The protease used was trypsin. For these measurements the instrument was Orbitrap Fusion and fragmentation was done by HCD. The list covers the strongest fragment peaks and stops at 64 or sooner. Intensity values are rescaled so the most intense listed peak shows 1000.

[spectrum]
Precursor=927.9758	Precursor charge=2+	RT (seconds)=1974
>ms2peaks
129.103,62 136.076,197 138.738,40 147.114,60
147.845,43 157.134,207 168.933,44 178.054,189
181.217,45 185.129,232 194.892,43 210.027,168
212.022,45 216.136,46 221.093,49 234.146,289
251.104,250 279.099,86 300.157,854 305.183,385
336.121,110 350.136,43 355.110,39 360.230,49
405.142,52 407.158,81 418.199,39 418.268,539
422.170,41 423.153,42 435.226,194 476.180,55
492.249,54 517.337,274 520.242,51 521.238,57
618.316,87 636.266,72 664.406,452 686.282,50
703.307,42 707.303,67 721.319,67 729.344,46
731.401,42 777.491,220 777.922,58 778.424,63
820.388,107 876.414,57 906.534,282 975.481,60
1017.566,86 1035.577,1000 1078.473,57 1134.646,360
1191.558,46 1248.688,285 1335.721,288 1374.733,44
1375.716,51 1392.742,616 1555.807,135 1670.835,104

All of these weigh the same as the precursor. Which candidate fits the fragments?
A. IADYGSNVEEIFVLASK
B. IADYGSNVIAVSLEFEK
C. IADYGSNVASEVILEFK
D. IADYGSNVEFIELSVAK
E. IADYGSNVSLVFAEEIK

Option A.

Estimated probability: 99%
Annotation:
m/z 129.103: y1-H2O
m/z 136.076: imm(Y)
m/z 147.114: y1
m/z 157.134: a2
m/z 185.129: b2
m/z 216.136: y2-H2O
m/z 221.093: YG internal
m/z 234.146: y2
m/z 251.104: DY-CO internal
m/z 279.099: DY internal
m/z 300.157: b3
m/z 305.183: y3
m/z 336.121: DYG internal
m/z 350.136: ADY internal
m/z 360.230: IFV internal
m/z 407.158: ADYG internal
m/z 418.268: y4
m/z 422.170: YGSN internal
m/z 423.153: DYGS internal
m/z 492.249: a5
m/z 517.337: y5
m/z 520.242: b5
m/z 664.406: y6
m/z 703.307: b7-H2O
m/z 721.319: b7
m/z 777.491: y7
m/z 820.388: b8
m/z 906.534: y8
m/z 1017.566: y9-H2O
m/z 1035.577: y9
m/z 1078.473: b10
m/z 1134.646: y10
m/z 1191.558: b11
m/z 1248.688: y11
m/z 1335.721: y12
m/z 1374.733: y13-H2O
m/z 1375.716: y13-NH3
m/z 1392.742: y13
m/z 1555.807: y14
m/z 1670.835: y15